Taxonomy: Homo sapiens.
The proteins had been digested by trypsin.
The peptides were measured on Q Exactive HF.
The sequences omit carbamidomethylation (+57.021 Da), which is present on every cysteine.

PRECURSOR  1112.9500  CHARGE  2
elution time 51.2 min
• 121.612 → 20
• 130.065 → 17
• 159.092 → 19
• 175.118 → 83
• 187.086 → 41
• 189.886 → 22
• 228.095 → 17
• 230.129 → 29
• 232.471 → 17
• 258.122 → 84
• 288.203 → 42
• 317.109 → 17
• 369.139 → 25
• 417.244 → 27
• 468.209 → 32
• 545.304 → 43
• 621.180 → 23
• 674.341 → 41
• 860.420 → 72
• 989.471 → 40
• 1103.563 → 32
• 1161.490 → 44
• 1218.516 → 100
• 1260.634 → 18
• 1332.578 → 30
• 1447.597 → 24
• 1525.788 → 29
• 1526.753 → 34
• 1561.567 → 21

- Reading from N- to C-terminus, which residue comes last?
  R = arginine.

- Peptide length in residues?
  Peptide length = 19 residues.

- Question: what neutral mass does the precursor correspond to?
  Neutral mass = 2 × (m/z − 1.00728) = 2223.885 Da.

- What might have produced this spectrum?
  AWSTGDCDNGGDEWEQEIR
Confidence: firm, 99%

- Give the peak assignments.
  159.09	immonium W
175.12	y1
230.13	a2
258.12	b2
288.20	y2
417.24	y3
545.30	y4
674.34	y5
860.42	y6
989.47	y7
1218.52	y10
1332.58	y11
1447.60	y12